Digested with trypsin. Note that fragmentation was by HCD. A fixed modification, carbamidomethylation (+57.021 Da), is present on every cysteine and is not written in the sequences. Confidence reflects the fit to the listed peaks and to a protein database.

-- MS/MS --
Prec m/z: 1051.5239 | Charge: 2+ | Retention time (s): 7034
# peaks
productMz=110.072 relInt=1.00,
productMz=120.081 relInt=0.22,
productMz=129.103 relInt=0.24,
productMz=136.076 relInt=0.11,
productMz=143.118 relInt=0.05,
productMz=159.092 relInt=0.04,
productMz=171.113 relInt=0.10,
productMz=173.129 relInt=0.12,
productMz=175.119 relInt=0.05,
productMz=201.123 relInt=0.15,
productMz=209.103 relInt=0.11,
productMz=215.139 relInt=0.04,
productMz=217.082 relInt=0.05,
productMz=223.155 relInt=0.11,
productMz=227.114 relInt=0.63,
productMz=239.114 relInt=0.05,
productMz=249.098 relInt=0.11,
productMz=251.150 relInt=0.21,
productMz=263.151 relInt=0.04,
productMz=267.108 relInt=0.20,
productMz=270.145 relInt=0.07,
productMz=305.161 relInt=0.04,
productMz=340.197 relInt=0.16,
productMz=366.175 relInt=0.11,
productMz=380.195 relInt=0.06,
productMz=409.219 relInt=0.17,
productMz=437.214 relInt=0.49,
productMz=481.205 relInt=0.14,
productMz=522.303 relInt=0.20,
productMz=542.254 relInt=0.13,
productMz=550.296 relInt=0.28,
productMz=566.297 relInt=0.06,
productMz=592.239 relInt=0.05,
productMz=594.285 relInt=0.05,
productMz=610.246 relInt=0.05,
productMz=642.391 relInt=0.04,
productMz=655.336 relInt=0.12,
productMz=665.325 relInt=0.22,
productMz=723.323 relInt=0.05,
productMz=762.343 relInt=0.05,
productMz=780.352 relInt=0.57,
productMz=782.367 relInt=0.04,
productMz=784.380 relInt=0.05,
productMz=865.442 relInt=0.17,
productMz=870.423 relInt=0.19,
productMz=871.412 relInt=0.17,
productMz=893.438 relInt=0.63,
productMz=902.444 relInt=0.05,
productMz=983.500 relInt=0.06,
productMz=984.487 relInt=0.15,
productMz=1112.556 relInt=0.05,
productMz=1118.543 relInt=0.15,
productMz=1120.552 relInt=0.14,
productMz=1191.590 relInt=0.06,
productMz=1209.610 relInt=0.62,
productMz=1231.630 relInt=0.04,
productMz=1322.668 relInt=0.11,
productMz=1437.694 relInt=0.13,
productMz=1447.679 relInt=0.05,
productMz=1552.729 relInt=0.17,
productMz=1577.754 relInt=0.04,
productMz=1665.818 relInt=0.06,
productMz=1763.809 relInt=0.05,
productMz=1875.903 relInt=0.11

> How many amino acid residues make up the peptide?
Its length is 20 residues.

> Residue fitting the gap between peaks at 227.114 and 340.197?
The two peaks differ by 113.083; this matches leucine or isoleucine (L/I), residue mass 113.084.

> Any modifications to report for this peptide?
Nope.

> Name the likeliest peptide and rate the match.
AVEHLDDLPGALSELSDLHA (secure)

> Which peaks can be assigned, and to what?
227.114 y2+, 340.197 y3+, 542.254 y5+, 655.336 y6+, 784.380 y7+, 871.412 y8+, 984.487 y9+, 1112.556 y11+, 1209.610 y12+, 1437.694 y14+, 1552.729 y15+, 1665.818 y16+, 171.113 b2+, 437.214 b4+, 550.296 b5+, 665.325 b6+, 780.352 b7+, 893.438 b8+, 1118.543 b11+, 1231.630 b12+, 1447.679 b14+, 1875.903 b18+, 209.103 y2-H2O+, 1191.590 y12-H2O+, 762.343 b7-H2O+, 143.118 a2+, 409.219 a4+, 522.303 a5+, 865.442 a8+, 173.129 LS-CO internal, 201.123 LS internal, 217.082 SE internal, 223.155 HL-CO internal, 239.114 EH-CO internal, 249.098 EH-H2O internal, 251.150 HL internal, 267.108 EH internal, 366.175 VEH internal, 481.205 HLDD internal, 110.072 imm H

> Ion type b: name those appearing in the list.
b2, b4, b5, b6, b7, b8, b11, b12, b14 and b18.

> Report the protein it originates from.
Hemoglobin subunit alpha (HBA, P01966, Bos taurus), residues 70 to 89.

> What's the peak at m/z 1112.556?
The ion observed at m/z 1112.556 is y11+. It represents the last 11 residues (GALSELSDLHA), charge 1+.